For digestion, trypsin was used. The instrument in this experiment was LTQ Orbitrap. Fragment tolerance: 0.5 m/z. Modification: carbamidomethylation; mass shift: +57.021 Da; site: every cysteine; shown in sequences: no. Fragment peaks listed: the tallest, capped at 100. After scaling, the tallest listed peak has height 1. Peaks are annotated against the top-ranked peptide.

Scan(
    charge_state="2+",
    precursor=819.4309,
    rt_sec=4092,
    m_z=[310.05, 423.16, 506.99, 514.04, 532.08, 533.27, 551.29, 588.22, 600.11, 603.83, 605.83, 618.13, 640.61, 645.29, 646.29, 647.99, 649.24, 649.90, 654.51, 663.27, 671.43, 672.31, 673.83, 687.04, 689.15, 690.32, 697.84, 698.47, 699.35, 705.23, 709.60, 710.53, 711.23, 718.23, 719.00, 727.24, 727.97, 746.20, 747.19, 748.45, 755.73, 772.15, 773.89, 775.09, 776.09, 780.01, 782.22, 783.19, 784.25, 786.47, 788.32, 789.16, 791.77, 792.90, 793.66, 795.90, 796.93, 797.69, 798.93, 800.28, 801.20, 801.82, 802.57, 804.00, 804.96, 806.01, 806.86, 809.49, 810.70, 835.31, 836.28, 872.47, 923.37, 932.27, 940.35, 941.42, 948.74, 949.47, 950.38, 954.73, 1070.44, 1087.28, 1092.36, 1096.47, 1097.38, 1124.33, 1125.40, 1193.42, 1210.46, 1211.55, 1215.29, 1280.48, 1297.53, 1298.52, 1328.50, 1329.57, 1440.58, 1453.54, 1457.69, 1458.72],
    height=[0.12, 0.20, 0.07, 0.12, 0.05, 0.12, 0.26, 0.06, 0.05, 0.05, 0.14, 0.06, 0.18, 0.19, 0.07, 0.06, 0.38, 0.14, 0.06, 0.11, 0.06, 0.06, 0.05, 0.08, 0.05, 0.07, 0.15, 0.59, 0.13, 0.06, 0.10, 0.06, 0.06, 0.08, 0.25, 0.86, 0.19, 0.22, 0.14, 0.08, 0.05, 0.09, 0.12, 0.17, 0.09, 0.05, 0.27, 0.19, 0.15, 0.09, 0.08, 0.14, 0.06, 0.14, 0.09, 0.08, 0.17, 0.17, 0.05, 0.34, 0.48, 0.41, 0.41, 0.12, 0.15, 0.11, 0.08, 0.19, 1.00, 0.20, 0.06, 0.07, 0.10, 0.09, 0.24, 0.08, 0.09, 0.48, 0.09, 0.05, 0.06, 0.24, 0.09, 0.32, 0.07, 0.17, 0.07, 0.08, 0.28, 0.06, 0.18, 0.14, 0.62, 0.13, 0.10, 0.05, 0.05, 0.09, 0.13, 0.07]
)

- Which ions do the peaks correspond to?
  310.05 y2+, 423.16 y3+, 551.29 y4+, 835.31 y6+, 949.47 y7+, 1096.47 y8+, 1210.46 y9+, 605.83 y9++, 1297.53 y10+, 649.24 y10++, 1453.54 y12+, 727.24 y12++, 689.15 b7+, 940.35 b9+, 1328.50 b12+, 1457.69 b13+, 1193.42 y9-NH3+, 1280.48 y10-NH3+, 923.37 b9-NH3+, 1070.44 b10-NH3+, 1440.58 b13-NH3+, 698.47 y5+ or y11++, 810.70 parent-H2O++, 836.28 y6+ isotope, 941.42 b9+ isotope, 950.38 y7+ isotope, 1097.38 y8+ isotope, 1211.55 y9+ isotope, 1298.52 y10+ isotope, 1329.57 b12+ isotope, 1458.72 b13+ isotope

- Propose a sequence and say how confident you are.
  - ALGVSNFNHFQIER[+6.0201] (0.99)